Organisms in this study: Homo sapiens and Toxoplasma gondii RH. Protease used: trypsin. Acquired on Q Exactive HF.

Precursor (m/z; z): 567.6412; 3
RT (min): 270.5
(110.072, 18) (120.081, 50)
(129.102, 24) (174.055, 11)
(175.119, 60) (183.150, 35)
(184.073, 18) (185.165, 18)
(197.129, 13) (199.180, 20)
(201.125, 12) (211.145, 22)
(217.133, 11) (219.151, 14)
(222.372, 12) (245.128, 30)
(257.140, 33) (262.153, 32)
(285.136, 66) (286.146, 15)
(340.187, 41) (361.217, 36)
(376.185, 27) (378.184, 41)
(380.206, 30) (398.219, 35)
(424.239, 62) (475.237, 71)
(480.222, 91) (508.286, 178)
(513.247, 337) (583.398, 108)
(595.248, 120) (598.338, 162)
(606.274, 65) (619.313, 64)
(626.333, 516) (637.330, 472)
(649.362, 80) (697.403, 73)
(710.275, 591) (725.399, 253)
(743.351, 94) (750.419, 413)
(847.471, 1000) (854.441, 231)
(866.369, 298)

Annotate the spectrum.
110.07: imm H, 120.08: imm F, 175.12: y1, 183.15: PL-CO internal, 211.15: PL internal, 245.13: y2-NH3, 257.14: a2, 262.15: y2, 285.14: b2, 340.19: EPL internal, 361.22: y3, 376.19: FLD internal, 380.21: b3-H2O, 398.22: b3, 424.24: y7++, 508.29: y4, 513.25: b4, 598.34: a5, 619.31: y5-H2O, 626.33: b5, 637.33: y5, 697.40: a6, 725.40: b6, 750.42: y6, 847.47: y7, 854.44: b7

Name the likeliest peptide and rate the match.
HFLDLVEPLEFVSR 0.99

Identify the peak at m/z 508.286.
What appears at m/z 508.286 is y4, namely the last 4 residues (FVSR), charge 1+.

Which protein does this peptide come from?
Uncharacterized protein (BN1205_016680, B9Q5K3, Toxoplasma gondii), residues 131 to 144.

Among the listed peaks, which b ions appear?
b2, b3, b4, b5, b6 and b7.